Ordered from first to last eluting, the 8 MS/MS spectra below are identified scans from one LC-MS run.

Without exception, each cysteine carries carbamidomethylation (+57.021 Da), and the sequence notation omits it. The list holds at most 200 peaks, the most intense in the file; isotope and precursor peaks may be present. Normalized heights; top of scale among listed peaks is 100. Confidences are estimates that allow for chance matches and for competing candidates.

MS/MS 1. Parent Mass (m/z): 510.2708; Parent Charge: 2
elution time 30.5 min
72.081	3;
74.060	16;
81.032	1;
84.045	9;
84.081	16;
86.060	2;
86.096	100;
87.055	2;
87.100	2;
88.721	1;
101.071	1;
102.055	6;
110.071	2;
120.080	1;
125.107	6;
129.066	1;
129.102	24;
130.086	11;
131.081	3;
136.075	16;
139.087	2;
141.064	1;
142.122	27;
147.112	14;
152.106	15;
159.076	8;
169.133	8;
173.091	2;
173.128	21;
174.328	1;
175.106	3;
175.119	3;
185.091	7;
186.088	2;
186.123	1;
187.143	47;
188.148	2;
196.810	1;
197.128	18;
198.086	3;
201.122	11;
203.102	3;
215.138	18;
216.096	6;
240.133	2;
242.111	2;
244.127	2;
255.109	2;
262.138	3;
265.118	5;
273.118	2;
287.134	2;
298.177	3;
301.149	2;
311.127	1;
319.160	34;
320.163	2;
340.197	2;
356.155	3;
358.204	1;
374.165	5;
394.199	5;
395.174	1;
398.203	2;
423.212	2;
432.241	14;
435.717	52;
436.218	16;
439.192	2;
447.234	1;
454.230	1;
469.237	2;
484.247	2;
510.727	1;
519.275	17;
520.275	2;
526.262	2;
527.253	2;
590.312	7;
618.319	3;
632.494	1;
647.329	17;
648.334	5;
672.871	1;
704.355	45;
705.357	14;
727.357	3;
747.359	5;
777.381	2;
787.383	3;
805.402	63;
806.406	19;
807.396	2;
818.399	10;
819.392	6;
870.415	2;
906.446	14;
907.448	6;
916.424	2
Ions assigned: immonium L/I (86.096) | y_9 (805.402) | a_2 (187.143) | y_8 (704.355) | y_3 (319.160) | y_1-H2O (129.102) | internal-SI-CO (173.128) | y_9 M+1 (806.406) | b_2 (215.138) | b_2-H2O (197.128) | y_5 (519.275) | y_7 (647.329) | immonium K-NH3 (84.081) | immonium T (74.060) | y_10 (906.446) | y_8 M+1 (705.357) | y_1 (147.112) | y_4 (432.241) | y_1-NH3 (130.086) | internal-SI (201.122) | internal-TG (159.076) | internal-TT-H2O (185.091) | y_6 (590.312) | internal-TGG (216.096) | y_10 M+1 (907.448) | y_7 M+1 (648.334) | y_9-H2O(2+) (394.199) | y_2 (262.138) | internal-TT-CO (175.106) | b_3-H2O (298.177) | internal-TT (203.102) | y_9-H2O (787.383) | internal-TGG-H2O (198.086) | internal-TG-CO (131.081) | y_3 M+1 (320.163) | y_5 M+1 (520.275) | y_2-H2O (244.127) | internal-TGGA (287.134) | immonium L/I M+1 (87.100) | y_3-H2O (301.149) | a_2 M+1 (188.148) | internal-GGA (186.088) | internal-GGAS (273.118) | internal-GA (129.066) | internal-TG-H2O (141.064) | internal-GA-CO (101.071)
Possible sequences:
1) LTTGGASIGDK, 0.99
Calculated monoisotopic mass: 1018.5295 Da
Precursor error: -2.4 ppm
Stretches of unproven order: none

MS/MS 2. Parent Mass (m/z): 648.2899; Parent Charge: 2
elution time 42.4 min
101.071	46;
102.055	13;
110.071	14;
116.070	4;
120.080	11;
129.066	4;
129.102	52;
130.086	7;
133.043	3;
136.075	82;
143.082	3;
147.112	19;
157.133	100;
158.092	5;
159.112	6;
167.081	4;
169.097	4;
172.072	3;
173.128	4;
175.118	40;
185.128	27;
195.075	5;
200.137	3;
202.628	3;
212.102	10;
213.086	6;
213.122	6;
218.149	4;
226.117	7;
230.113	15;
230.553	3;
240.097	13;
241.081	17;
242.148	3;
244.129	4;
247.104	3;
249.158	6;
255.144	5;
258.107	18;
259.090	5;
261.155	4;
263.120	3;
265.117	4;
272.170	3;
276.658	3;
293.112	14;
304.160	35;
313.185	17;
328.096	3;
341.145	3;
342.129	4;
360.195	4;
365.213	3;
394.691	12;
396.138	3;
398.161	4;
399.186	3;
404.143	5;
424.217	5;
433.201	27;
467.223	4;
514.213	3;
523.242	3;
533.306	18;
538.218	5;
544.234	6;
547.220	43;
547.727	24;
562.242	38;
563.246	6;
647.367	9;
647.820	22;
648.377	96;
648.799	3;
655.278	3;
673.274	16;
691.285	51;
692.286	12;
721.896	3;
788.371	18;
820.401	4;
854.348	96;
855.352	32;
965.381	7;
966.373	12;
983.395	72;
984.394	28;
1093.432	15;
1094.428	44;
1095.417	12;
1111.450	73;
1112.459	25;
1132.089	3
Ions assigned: a_2 (157.133) | y_6 (854.348) | immonium Y (136.075) | y_8 (1111.450) | y_7 (983.395) | y_5 (691.285) | immonium Q (101.071) | y_8-NH3 (1094.428) | y_8-H2O(2+) (547.220) | y_1 (175.118) | y_4 (562.242) | y_2 (304.160) | y_6 M+1 (855.352) | y_7 M+1 (984.394) | b_2 (185.128) | y_3 (433.201) | y_8 M+1 (1112.459) | y_8-H2O(2+) M+1 (547.727) | internal-QE (258.107) | internal-EE-H2O (241.081) | b_3 (313.185) | y_5-H2O (673.274) | y_8-H2O (1093.432) | internal-QE-CO (230.113) | internal-EY (293.112) | internal-QE-H2O (240.097) | immonium E (102.055) | y_7-NH3 (966.373) | y_5 M+1 (692.286) | y_7-H2O (965.381) | y_4-H2O (544.234) | y_4 M+1 (563.246) | b_4-H2O (424.217) | y_1-NH3 (158.092) | internal-EE (259.090) | internal-EY-CO (265.117) | internal-IQ (242.148)
Possible sequences:
1) AIQEYEEEER, 0.99
Calculated monoisotopic mass: 1294.5677 Da
Precursor error: -1.9 ppm
Stretches of unproven order: A1-I2

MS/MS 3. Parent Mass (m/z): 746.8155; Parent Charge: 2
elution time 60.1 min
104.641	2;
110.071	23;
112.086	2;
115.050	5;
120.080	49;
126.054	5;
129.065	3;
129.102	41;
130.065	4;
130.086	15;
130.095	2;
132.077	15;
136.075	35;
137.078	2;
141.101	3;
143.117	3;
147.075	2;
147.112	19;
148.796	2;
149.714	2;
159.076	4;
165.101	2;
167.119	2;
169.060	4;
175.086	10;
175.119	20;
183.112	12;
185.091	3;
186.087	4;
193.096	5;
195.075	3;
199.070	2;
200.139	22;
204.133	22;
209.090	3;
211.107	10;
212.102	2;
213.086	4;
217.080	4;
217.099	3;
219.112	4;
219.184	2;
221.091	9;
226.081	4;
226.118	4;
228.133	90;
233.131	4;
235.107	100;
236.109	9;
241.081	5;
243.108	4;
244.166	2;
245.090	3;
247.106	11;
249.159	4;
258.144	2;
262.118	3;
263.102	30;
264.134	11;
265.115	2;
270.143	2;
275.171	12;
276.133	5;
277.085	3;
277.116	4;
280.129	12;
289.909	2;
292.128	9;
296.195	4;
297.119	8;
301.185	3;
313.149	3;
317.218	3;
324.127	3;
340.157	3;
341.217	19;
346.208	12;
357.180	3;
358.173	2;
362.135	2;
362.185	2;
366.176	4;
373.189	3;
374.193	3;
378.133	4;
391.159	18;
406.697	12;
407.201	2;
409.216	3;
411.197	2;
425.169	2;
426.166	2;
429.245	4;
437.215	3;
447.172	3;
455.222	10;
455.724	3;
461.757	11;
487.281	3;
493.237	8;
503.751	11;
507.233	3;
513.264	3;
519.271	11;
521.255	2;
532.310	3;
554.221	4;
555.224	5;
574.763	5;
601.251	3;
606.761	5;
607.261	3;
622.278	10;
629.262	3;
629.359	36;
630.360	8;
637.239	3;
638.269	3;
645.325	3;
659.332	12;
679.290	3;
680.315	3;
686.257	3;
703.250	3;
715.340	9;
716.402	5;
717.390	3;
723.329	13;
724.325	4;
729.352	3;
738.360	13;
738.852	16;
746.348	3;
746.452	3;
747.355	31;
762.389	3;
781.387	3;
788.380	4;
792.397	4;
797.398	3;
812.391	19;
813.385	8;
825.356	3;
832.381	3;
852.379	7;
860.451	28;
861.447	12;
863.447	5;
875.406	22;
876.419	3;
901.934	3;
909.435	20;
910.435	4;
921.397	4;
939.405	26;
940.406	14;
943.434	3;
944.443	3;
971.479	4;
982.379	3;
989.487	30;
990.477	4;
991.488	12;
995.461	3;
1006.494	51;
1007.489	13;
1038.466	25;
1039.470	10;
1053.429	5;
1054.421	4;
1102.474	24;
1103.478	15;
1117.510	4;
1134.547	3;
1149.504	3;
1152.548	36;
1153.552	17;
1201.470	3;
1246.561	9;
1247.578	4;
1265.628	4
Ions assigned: a_2 (235.107) | immonium F (120.080) | y_1-H2O (129.102) | immonium Y (136.075) | b_2 (263.102) | y_9 (939.405) | y_10-CH4SO (1038.466) | y_10 (1102.474) | y_2 (204.133) | y_9-CH4SO (875.406) | y_1 (147.112) | b_3 (391.159) | y_1-NH3 (130.086) | y_10 M+1 (1103.478) | y_9 M+1 (940.406) | y_7 (723.329) | y_3 (275.171) | y_4 (346.208) | y_7-CH4SO (659.332) | y_10-CH4SO M+1 (1039.470) | y_6 (622.278) | a_2 M+1 (236.109) | y_5 (493.237) | y_8 (852.379) | y_11-H2O(2+) (606.761) | b_4 (554.221) | y_8-CH4SO (788.380) | y_9-H2O (921.397) | y_5-CH4SO (429.245) | internal-TEM[+15.9949] (378.133) | b_8-H2O (982.379) | b_2-H2O (245.090) | internal-SETE (447.172) | y_11-H2O(2+) M+1 (607.261) | y_3-NH3 (258.144) | immonium Y M+1 (137.078)
Possible sequences:
1) DFQYSETEM[+15.9949]AAGK, 0.99
Calculated monoisotopic mass: 1491.6188 Da
Precursor error: -1.6 ppm
Stretches of unproven order: D1-F2

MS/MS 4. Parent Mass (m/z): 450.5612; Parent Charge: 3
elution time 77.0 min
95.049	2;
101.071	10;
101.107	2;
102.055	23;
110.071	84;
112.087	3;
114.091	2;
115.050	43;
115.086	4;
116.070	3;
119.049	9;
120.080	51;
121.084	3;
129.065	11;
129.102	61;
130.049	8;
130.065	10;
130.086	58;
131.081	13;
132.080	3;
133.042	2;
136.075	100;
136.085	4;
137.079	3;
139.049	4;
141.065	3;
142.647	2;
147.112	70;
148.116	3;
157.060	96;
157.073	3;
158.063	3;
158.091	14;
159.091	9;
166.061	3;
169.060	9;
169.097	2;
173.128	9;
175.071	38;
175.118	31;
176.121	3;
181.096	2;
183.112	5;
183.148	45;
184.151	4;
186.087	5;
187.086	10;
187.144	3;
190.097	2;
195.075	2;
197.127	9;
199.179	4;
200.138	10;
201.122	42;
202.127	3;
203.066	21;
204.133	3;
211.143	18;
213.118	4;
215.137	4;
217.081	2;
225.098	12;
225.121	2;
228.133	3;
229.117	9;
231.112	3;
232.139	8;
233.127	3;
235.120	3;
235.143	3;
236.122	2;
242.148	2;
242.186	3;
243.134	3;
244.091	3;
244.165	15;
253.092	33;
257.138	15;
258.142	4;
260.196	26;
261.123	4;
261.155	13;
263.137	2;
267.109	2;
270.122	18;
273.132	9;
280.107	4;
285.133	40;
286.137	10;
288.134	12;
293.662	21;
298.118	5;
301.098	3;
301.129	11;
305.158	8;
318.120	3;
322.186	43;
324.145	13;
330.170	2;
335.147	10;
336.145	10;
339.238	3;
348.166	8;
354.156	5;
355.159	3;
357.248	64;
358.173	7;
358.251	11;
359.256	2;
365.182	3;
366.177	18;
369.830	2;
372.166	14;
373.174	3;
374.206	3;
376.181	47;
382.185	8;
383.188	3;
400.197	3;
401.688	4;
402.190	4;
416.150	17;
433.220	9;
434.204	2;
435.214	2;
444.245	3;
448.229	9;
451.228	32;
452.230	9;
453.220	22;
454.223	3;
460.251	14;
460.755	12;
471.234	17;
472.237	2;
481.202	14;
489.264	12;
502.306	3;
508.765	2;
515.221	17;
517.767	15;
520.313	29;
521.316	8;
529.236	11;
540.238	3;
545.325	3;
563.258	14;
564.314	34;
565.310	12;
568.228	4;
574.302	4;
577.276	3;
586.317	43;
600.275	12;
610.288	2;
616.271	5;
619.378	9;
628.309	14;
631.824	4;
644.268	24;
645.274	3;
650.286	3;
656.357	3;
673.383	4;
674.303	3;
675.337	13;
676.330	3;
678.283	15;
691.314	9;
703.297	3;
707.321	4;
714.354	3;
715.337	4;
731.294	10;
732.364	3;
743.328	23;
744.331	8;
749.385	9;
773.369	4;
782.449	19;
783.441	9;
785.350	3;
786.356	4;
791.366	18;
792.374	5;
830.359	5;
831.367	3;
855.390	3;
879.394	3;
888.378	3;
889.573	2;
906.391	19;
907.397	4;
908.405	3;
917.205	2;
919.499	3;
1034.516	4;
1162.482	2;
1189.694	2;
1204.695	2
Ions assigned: immonium Y (136.075) | immonium H (110.071) | y_1 (147.112) | y_3 (357.248) | y_1-H2O (129.102) | y_1-NH3 (130.086) | a_2 (175.071) | y_4 (520.313) | y_2 (260.196) | b_2 (203.066) | y_6 (782.449) | internal-IDH (366.177) | internal-DHYV (515.221) | y_8(2+) (517.767) | y_7(2+) (460.251) | internal-HYVY (563.258) | internal-DIDH (481.202) | parent(2+) (675.337) | y_9-H2O(2+) (565.310) | y_7(2+) M+1 (460.755) | y_3 M+1 (358.251) | internal-IDHY (529.236) | b_6 (731.294) | y_5 (619.378) | y_4 M+1 (521.316) | b_7 (830.359) | y_8 (1034.516) | b_5 (568.228) | y_9(2+) (574.302) | y_10(2+) (631.824) | a_6 (703.297) | a_5 (540.238) | y_2-H2O (242.186) | internal-YPL (374.206) | y_3-H2O (339.238) | immonium Y M+1 (137.079) | internal-HYV (400.197) | b_7 M+1 (831.367) | y_1 M+1 (148.116) | y_7 (919.499) | y_8-H2O(2+) (508.765) | y_3 M+2 (359.256) | immonium K (101.107)
Possible sequences:
1) SDIDHYVYPLK, 0.99
Calculated monoisotopic mass: 1348.6663 Da
Precursor error: -3.4 ppm
Stretches of unproven order: none

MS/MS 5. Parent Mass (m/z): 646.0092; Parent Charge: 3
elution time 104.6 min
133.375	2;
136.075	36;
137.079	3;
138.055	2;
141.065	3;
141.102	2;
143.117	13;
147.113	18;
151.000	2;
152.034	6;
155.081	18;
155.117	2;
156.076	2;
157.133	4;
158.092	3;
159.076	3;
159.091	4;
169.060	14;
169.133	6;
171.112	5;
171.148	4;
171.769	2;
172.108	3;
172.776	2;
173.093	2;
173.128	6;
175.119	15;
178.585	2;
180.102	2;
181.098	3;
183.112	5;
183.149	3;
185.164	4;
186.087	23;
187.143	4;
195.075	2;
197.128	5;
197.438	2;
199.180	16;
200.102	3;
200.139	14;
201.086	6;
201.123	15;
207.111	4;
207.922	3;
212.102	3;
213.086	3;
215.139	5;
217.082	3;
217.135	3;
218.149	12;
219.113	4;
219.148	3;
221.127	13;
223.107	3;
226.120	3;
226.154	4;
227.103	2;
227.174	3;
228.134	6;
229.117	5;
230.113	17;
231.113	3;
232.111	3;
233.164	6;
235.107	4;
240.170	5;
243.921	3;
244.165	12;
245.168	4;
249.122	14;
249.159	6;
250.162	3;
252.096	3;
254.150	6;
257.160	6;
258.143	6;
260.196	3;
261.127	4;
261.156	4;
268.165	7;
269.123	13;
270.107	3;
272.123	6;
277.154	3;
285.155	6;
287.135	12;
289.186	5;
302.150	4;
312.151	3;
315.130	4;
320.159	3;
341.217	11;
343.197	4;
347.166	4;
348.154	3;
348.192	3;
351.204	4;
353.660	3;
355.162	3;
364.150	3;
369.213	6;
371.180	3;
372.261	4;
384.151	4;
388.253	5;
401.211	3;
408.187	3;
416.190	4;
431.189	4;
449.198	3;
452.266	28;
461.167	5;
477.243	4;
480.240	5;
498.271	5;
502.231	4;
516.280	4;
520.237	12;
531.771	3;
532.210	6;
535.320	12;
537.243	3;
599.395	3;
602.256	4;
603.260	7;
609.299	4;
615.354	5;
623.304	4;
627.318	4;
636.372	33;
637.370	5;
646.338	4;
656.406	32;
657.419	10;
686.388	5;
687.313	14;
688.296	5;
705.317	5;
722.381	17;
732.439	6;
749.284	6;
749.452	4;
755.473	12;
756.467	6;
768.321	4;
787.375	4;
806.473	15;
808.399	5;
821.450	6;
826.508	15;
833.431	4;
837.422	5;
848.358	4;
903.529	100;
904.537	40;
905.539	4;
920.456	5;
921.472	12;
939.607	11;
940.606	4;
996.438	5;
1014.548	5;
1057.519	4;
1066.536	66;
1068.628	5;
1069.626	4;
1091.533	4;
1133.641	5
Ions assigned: y_9 (903.529) | y_9 M+1 (904.537) | y_6 (636.372) | y_9(2+) (452.266) | b_2 (186.087) | y_1 (147.113) | y_8 (806.473) | y_2-NH3 (201.123) | b_7-H2O (687.313) | b_2-NH3 (169.060) | y_2-H2O (200.139) | b_3-H2O (269.123) | y_2 (218.149) | y_5 (535.320) | b_3 (287.135) | y_5(2+) (268.165) | internal-PGIT (369.213) | internal-AEA (272.123) | y_4 (388.253) | y_6 M+1 (637.370) | b_7-NH3 (688.296) | y_10-NH3 (1014.548) | y_3 (289.186) | b_7 (705.317) | internal-TFA-H2O (302.150) | y_7 (749.452) | internal-PGITF (516.280) | b_4-H2O (416.190) | y_9 M+2 (905.539) | b_3-NH3 (270.107) | internal-TFV (348.192) | internal-FAE (348.154) | internal-TFAE (449.198) | internal-TFA (320.159) | a_2 (158.092)
Possible sequences:
1) GQTFAEAVTQPGITFVAAK, 0.99
Calculated monoisotopic mass: 1935.0102 Da
Precursor error: -2.3 ppm
Stretches of unproven order: G1-Q2, F4-A7, V8-Q10

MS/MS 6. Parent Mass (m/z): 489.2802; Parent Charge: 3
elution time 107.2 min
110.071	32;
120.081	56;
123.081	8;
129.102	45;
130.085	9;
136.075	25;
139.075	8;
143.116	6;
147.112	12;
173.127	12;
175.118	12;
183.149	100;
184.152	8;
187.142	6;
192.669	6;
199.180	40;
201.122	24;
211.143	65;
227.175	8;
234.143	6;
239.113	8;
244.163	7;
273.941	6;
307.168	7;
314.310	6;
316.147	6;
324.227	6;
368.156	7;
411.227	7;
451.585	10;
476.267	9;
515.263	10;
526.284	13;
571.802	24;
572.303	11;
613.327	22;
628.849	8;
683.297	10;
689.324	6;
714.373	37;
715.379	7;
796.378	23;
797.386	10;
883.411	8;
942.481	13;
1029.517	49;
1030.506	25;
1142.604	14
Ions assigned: a_2 (183.149) | b_2 (211.143) | y_9 (1029.517) | y_1-H2O (129.102) | internal-LL-CO (199.180) | y_6 (714.373) | immonium H (110.071) | y_10(2+) (571.802) | internal-LS (201.122) | y_5 (613.327) | y_10 (1142.604) | y_8 (942.481) | internal-PLLSD (526.284) | internal-LS-CO (173.127) | y_1 (147.112) | y_10(2+) M+1 (572.303) | y_9(2+) (515.263) | y_12(3+) (451.585) | y_1-NH3 (130.085) | y_4 (476.267) | internal-TH (239.113) | a_2 M+1 (184.152) | internal-LL (227.175) | y_5(2+) (307.168) | internal-THE (368.156) | y_6 M+1 (715.379) | internal-LSD (316.147) | y_2 (234.143) | b_3 (324.227)
Possible sequences:
1) IPLLSDITHEISK, 0.99
Calculated monoisotopic mass: 1464.8188 Da
Precursor error: -0.0 ppm
Stretches of unproven order: D6-I7, E10-I11

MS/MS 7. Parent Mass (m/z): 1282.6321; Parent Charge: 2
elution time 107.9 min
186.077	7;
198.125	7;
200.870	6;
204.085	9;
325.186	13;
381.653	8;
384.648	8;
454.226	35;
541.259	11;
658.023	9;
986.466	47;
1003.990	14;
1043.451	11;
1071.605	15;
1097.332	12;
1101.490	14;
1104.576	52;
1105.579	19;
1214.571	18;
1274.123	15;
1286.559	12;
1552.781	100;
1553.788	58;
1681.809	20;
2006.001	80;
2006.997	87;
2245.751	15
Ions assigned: y_12 (1552.781) | y_17 M+1 (2006.997) | y_17 (2006.001) | y_12 M+1 (1553.788) | y_7 (986.466) | internal-PGGIE (454.226) | y_13 (1681.809) | y_9 (1214.571) | parent-NH3(2+) (1274.123) | y_8 (1101.490) | internal-PGGI (325.186) | b_5-H2O (541.259)
Possible sequences:
1) QSELTPGGIEPQILDYQTQQYR, 0.90
Calculated monoisotopic mass: 2563.2554 Da
Precursor error: -2.3 ppm
Stretches of unproven order: Q1-T5, P6-I9, P11-I13, Y16-R22

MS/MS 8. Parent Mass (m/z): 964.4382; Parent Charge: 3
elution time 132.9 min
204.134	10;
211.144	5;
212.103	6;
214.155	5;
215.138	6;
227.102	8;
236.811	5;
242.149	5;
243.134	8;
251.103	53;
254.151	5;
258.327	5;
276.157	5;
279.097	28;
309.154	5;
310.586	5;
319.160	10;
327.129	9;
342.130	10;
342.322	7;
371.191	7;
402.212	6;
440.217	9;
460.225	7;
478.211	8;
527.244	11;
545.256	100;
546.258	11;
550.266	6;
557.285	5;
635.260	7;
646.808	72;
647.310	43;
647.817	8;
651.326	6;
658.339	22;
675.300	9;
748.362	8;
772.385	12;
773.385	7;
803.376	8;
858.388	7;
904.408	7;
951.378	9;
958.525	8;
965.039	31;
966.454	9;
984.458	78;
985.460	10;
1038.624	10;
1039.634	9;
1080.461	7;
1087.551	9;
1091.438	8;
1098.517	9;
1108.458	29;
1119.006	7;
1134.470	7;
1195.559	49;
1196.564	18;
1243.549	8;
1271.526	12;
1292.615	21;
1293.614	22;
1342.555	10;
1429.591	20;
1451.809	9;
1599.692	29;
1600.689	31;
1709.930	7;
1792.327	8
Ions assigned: y_5 (545.256) | y_9 (984.458) | y_12(2+) (646.808) | a_2 (251.103) | y_11 (1195.559) | y_12(2+) M+1 (647.310) | b_14 M+1 (1600.689) | b_9 (1108.458) | b_14 (1599.692) | b_2 (279.097) | y_12 M+1 (1293.614) | y_6 (658.339) | y_12 (1292.615) | b_12 (1429.591) | y_11 M+1 (1196.564) | b_10 (1271.526) | y_7 (772.385) | y_5-H2O (527.244) | y_5 M+1 (546.258) | y_2 (204.134) | internal-PED (342.130) | y_3 (319.160) | y_9 M+1 (985.460) | b_11 (1342.555) | internal-NPD (327.129) | y_10 (1098.517) | y_9-H2O (966.454) | internal-PE (227.102) | y_12(2+) M+2 (647.817) | y_7 M+1 (773.385) | a_9 (1080.461) | internal-PN (212.103) | internal-LT (215.138) | internal-LP (211.144) | internal-PPN (309.154)
Possible sequences:
1) DYLTDFSEHYASLGPPNPDNLPEDGK, 0.99
Calculated monoisotopic mass: 2890.2933 Da
Precursor error: -0.2 ppm
Stretches of unproven order: D1-Y2, L3-H9, L13-G14, P18-D19, P22-E23, G25-K26

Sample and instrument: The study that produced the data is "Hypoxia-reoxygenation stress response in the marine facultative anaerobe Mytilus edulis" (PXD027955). The material is from Mytilus edulis. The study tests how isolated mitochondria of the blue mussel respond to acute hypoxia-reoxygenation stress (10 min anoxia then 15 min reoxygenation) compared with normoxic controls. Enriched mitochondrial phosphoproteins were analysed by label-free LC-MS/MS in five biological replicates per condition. Sample conditions: material: digestive gland mitochondria; extract: phosphoprotein enrichment; treatment: normoxic control. Enzymatic digestion was performed using trypsin. The instrument was Q Exactive.